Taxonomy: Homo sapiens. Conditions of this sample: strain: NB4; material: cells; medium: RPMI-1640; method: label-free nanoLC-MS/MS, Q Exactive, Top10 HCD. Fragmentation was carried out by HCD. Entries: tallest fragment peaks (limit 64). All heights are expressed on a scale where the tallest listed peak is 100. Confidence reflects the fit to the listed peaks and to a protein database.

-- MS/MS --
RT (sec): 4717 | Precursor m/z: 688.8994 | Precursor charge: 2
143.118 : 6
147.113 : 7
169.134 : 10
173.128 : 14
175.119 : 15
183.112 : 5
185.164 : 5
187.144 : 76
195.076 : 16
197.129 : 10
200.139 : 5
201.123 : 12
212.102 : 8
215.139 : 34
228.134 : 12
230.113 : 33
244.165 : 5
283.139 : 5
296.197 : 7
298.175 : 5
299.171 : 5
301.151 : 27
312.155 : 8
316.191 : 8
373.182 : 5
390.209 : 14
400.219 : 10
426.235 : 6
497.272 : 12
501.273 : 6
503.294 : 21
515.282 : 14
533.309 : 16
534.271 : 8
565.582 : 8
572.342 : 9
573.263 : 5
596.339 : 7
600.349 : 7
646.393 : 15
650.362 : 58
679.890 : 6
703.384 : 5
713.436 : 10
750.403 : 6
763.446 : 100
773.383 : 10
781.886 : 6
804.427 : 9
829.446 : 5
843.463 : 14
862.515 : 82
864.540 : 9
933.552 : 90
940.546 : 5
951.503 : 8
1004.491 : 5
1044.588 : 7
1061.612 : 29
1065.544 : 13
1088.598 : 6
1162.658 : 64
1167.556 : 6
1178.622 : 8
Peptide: TITQAVIFLNTR, 50%; or TITQAVIFINTR, 50%
Fragment matches under the best match: 175.12: y(1) | 390.21: y(3) | 503.29: y(4) | 650.36: y(5) | 763.45: y(6) | 862.52: y(7) | 933.55: y(8) | 1061.61: y(9) | 1162.66: y(10) | 215.14: b(2) | 515.28: b(5) | 373.18: y(3)-NH3 | 1044.59: y(9)-NH3 | 197.13: b(2)-H2O | 298.18: b(3)-H2O | 426.24: b(4)-H2O | 497.27: b(5)-H2O | 596.34: b(6)-H2O | 187.14: a(2) | 679.89: precursor-H2O++ | 200.14: internal-LN-CO | 212.10: internal-TQ-H2O | 228.13: internal-LN | 230.11: internal-TQ | 283.14: internal-TQA-H2O | 299.17: internal-QAV | 301.15: internal-TQA | 400.22: internal-TQAV